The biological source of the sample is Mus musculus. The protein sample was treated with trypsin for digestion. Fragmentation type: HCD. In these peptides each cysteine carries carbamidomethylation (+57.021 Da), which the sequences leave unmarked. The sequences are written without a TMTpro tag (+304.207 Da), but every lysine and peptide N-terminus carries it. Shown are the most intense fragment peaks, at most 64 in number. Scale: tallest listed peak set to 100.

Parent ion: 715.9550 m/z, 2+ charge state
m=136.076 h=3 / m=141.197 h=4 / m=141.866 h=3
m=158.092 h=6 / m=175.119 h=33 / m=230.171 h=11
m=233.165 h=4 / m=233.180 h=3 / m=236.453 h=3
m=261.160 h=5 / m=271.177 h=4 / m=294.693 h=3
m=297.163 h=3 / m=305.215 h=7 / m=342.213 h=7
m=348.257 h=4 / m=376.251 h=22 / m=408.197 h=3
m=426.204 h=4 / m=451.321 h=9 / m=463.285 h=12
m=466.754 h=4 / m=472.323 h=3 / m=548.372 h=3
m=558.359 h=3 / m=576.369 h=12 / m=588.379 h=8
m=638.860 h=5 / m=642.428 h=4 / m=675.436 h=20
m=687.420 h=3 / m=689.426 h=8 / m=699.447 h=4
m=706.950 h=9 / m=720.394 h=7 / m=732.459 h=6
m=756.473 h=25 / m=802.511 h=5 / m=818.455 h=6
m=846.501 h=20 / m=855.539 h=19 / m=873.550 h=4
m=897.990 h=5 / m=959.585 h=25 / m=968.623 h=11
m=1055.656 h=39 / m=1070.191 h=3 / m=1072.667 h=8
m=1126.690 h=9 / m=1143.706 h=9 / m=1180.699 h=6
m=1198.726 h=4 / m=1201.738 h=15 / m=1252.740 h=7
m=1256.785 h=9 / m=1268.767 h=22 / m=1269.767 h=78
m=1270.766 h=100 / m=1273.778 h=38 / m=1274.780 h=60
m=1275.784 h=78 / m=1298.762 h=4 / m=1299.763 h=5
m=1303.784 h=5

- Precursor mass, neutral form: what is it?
  1429.895 Da, which is the difference m/z − 1.00728 multiplied by 2.

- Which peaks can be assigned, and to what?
  175.119,y(1)+ +R
472.323,y(4)+ +IAL
642.428,y(6)+ +GL
699.447,y(7)+ +G
756.473,y(8)+ +G
855.539,y(9)+ +V
968.623,y(10)+ +L
1055.656,y(11)+ +S
376.251,b(1)+ +A
463.285,b(2)+ +S
576.369,b(3)+ +L
675.436,b(4)+ +V
732.459,b(5)+ +G
846.501,b(7)+ +GG
959.585,b(8)+ +L
1072.667,b(9)+ +I
1143.706,b(10)+ +A
1256.785,b(11)+ +L
158.092,y(1)-NH3+
271.177,y(2)-NH3+
342.213,y(3)-NH3+
558.359,b(3)-H2O+
348.257,a(1)+
548.372,a(3)+
706.950,precursor-H2O++
305.215,cleaved tag

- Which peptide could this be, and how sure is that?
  {"ASLVGGGLIALR": 0.99}